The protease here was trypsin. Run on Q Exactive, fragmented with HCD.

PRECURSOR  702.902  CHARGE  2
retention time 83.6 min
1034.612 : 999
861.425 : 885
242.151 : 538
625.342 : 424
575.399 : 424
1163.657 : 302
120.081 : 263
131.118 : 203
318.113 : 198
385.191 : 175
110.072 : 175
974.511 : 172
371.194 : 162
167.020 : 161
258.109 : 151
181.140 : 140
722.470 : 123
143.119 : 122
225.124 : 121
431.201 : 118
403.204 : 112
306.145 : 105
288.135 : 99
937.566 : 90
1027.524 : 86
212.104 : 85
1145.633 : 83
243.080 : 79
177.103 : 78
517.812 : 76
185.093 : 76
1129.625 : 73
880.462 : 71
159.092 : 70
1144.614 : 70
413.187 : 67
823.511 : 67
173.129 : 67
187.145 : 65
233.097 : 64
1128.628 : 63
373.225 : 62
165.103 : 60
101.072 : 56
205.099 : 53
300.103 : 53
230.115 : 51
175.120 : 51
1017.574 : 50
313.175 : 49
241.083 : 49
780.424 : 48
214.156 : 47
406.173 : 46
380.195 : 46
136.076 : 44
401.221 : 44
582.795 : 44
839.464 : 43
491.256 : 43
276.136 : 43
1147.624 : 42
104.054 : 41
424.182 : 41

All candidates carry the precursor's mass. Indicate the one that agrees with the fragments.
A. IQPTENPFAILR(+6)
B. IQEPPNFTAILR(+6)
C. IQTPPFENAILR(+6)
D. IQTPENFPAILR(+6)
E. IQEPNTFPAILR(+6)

Choose E, IQEPNTFPAILR(+6).

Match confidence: very high
Fragment annotation:
181.140: y1 +R(+6)
575.399: y5
722.470: y6 +F
823.511: y7 +T
937.566: y8 +N
1034.612: y9 +P
517.812: y9^2+
1163.657: y10 +E
242.151: b2 +IQ
371.194: b3 +E
225.124: b2-NH3
214.156: a2
212.104: internal-PN
230.115: internal-QE-CO
258.109: internal-QE
101.072: immonium Q
120.081: immonium F